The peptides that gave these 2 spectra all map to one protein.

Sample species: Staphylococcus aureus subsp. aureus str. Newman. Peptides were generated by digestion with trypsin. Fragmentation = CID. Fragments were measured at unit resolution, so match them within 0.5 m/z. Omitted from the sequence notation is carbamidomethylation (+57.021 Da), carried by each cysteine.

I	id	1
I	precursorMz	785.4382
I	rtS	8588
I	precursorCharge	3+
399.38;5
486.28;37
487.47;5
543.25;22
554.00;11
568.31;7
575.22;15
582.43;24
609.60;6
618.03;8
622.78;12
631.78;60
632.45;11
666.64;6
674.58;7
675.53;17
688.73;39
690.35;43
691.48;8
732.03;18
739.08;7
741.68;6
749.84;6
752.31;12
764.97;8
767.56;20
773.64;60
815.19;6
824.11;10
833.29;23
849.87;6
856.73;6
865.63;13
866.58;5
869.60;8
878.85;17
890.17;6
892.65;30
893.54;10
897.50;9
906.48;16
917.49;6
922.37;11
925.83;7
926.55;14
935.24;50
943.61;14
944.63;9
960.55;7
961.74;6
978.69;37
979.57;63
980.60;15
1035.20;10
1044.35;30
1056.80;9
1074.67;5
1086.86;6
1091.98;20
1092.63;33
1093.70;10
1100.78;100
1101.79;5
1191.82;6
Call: SNSK[+8.0142]DIVLIGAGVLSTTFGSMLK[+8.0142]
Reliability: 99%
Ion assignments: 1100.78 -> b22++ | 979.57 -> y9 | 631.78 -> b13++ | 773.64 -> b16-H2O++ | 935.24 -> b19++ | 690.35 -> y6 | 688.73 -> b14++ or y14++ | 978.69 -> b9 or b20++ | 486.28 -> y4 | 1092.63 -> y10 | 892.65 -> y8 | 1044.35 -> b21++ | 582.43 -> b12++ | 833.29 -> b17++ | 543.25 -> y5 | 732.03 -> b15++ | 906.48 -> b18++ | 980.60 -> y9 isotope | 865.63 -> b8 | 752.31 -> b7 | 554.00 -> b11++ | 824.11 -> b17-H2O++ | 1093.70 -> y10 isotope | 1035.20 -> b21-H2O++ | 893.54 -> y8 isotope | 897.50 -> b18-H2O++ | 691.48 -> y6 isotope | 960.55 -> b9-H2O | 1191.82 -> y11 | 487.47 -> y4 isotope | 1074.67 -> y10-H2O | 399.38 -> y3 | 866.58 -> b8 isotope

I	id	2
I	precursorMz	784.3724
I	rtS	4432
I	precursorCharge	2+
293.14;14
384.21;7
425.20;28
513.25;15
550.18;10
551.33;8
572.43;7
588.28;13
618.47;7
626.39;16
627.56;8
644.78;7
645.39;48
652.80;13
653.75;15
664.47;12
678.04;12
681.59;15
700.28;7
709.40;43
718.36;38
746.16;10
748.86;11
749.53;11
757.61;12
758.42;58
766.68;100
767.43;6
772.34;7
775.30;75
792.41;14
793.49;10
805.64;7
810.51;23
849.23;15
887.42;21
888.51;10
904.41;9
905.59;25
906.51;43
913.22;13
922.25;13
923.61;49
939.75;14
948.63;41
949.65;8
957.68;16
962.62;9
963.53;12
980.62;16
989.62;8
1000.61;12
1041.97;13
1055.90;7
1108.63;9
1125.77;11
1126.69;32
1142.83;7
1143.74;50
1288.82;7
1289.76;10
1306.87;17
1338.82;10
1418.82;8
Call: QTSK[+8.0142]DLELGYYEN
Reliability: 99%
Ion assignments: 775.30 -> p-H2O++ | 758.42 -> y6 | 1143.74 -> b10 | 923.61 -> b8 | 645.39 -> y5 | 718.36 -> b12++ | 1126.69 -> b10-NH3 | 425.20 -> y3 | 905.59 -> b8-H2O | 810.51 -> b7 | 887.42 -> y7 | 1306.87 -> b11 | 626.39 -> y10++ | 980.62 -> b9 | 681.59 -> b6 | 792.41 -> b7-H2O | 588.28 -> y4 | 1000.61 -> y8 | 664.47 -> b6-NH3 | 963.53 -> b9-NH3 | 1338.82 -> y11 | 888.51 -> y7 isotope | 1289.76 -> b11-NH3 | 962.62 -> b9-H2O | 1418.82 -> b12-NH3 | 1288.82 -> b11-H2O | 572.43 -> b10++

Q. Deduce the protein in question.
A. Probable malate:quinone oxidoreductase 2 (mqo2, P65424).

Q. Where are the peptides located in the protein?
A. SNSKDIVLIGAGVLSTTFGSMLK (4-26), QTSKDLELGYYEN (486-498).

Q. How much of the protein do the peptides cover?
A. Of 498 residues, they cover 36 (7%).